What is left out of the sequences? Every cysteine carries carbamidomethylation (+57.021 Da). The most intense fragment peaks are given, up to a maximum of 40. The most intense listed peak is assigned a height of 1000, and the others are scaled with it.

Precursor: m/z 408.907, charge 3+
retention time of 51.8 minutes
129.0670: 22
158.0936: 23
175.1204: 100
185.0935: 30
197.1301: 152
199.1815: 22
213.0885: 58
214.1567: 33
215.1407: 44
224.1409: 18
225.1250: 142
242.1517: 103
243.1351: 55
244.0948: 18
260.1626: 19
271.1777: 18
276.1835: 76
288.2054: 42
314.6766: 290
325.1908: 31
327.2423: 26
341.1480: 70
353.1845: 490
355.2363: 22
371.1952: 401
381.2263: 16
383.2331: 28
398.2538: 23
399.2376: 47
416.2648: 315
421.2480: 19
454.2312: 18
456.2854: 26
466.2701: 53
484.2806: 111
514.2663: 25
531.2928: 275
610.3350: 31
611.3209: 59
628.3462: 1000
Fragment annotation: y1 +R = 175.1204; y2 +L = 288.2054; y3 +Q = 416.2648; y4 +D = 531.2928; y5 +P = 628.3462; y5^2 = 314.6766; b2 +EL = 243.1351; b3 +Q = 371.1952; b4 +L = 484.2806; y1-NH3 = 158.0936; y2-NH3 = 271.1777; y3-H2O = 398.2538; y3-NH3 = 399.2376; y4-NH3 = 514.2663; y5-H2O = 610.3350; y5-NH3 = 611.3209; b2-H2O = 225.1250; b3-H2O = 353.1845; b4-H2O = 466.2701; a2 = 215.1407; a4 = 456.2854; int PD-CO = 185.0935; int PD = 213.0885; int LQ-CO = 214.1567; int LQ = 242.1517; int DQ = 244.0948; int PDQ = 341.1480; int LQL = 355.2363; int IPDQ = 454.2312
Peptide: ELQLIPDQLR
Assignment confidence: very strong, 99%
Modified residues: none; Elemental formula: C54H93N15O17; Theoretical neutral mass: 1223.6874 Da; Explained intensity: 90%; Cleavages seen: 8 of 9; Organism: Homo sapiens; Measured neutral mass: 1223.699 Da; Stretches of unproven order: E1-L2

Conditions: The sample comes from Homo sapiens. The proteins underwent trypsin digestion. Peptide fragmentation: HCD.